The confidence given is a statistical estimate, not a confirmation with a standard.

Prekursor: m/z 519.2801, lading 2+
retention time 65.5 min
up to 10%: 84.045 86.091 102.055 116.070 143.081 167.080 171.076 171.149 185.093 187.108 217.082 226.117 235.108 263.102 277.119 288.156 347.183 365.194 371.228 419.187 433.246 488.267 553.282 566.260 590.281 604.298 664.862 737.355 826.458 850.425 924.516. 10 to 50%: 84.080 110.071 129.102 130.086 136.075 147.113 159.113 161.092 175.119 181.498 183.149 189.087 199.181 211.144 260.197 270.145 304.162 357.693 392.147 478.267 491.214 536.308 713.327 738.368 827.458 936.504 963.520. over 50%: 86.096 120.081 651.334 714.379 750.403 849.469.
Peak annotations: 147.113 y(1) +K; 260.197 y(2) +L; 536.308 y(4) +FE; 651.334 y(5) +D; 750.403 y(6) +V; 849.469 y(7) +V; 936.504 y(8) +S; 189.087 b(2) +TS; 288.156 b(3) +V; 129.102 y(1)-H2O; 130.086 y(1)-NH3; 371.228 y(3)-H2O; 171.076 b(2)-H2O; 270.145 b(3)-H2O; 161.092 a(2); 159.113 int(SV-CO); 187.108 int(SV); 235.108 int(DF-CO); 263.102 int(DF); 277.119 int(FE); 392.147 int(DFE); 491.214 int(VDFE); 84.045 Imm-E-H2O; 84.080 Imm-K-NH3; 86.096 Imm-L/I; 102.055 Imm-E; 120.081 Imm-F
Best match: TSVVDFELK
Confidence: confident
Calculated monoisotopic mass: 1036.5441 Da | Precursor mass error: +1.5 ppm | Matched intensity: 59% | Bonds covered: 7 of 8 | Protein match: Transmembrane protein (TGME49_240570, S8GQ73) | Organism: Toxoplasma gondii | Observed mass: 1036.546 Da | Stretches of unproven order: F6-E7

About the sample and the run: The sample originates from Toxoplasma gondii ME49. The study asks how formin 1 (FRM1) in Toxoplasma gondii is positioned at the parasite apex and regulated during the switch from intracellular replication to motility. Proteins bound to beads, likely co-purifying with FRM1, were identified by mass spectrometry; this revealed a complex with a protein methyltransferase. Sample details: strain: ME49; extract: in-gel tryptic digest. Enzymatic digestion was performed using trypsin. The mass spectrometer used for acquisition was Orbitrap Eclipse.